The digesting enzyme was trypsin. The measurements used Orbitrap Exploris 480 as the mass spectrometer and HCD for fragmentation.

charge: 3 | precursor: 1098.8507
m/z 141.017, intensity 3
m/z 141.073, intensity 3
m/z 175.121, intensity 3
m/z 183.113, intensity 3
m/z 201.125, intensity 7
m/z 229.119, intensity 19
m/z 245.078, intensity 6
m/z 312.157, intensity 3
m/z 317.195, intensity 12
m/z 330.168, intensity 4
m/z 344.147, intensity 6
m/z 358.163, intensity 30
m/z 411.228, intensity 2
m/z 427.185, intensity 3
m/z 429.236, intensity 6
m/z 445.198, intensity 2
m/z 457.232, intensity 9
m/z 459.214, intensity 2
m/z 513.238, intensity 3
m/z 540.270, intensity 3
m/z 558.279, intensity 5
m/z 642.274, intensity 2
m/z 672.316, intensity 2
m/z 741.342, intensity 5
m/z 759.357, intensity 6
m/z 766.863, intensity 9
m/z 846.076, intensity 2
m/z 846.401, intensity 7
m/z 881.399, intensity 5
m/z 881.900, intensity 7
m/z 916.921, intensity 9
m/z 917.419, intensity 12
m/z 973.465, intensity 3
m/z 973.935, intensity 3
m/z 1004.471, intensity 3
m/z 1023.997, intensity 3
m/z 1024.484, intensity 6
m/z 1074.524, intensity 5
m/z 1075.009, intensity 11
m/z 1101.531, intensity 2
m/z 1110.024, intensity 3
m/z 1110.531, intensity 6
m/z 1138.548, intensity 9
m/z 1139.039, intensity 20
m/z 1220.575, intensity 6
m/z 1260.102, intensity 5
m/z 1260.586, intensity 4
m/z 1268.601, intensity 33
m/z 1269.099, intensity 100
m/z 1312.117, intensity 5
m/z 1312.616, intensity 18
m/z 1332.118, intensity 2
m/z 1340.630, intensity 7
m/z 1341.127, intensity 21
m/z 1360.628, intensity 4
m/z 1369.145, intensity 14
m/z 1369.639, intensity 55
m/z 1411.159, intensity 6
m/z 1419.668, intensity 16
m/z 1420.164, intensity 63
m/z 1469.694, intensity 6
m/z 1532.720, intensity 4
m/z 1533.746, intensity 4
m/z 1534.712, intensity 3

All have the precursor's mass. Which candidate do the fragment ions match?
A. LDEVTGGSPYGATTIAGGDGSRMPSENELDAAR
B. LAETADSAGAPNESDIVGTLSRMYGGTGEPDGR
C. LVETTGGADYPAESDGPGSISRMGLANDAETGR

Answer: A (LDEVTGGSPYGATTIAGGDGSRMPSENELDAAR). Looking at matched b and y ions, we get 26 for A, 3 for B and 1 for C.

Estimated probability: 0.99
Peak labels: 175.121 = y1, 201.125 = a2, 229.119 = b2, 245.078 = int. DE, 317.195 = y3, 330.168 = a3, 344.147 = int. DEV, 358.163 = b3, 429.236 = a4, 445.198 = int. DEVT, 457.232 = b4, 459.214 = y8++, 540.270 = b5-H2O, 558.279 = b5, 672.316 = b7, 741.342 = b8-H2O, 759.357 = b8, 766.863 = y14++, 881.399 = y17++, 881.900 = y17++ iso1, 916.921 = y18++, 917.419 = y18++ iso1, 973.465 = y19++, 1004.471 = y9, 1023.997 = y20++, 1074.524 = y21++, 1101.531 = y10, 1110.024 = y22++, 1110.531 = y22++ iso1, 1138.548 = y23++, 1260.102 = y25-NH3++, 1268.601 = y25++, 1312.117 = y26++, 1332.118 = y27-NH3++, 1340.630 = y27++, 1341.127 = y27++ iso1, 1360.628 = y28-NH3++, 1369.145 = y28++, 1411.159 = y29-NH3++, 1419.668 = y29++, 1532.720 = y14, 1533.746 = b16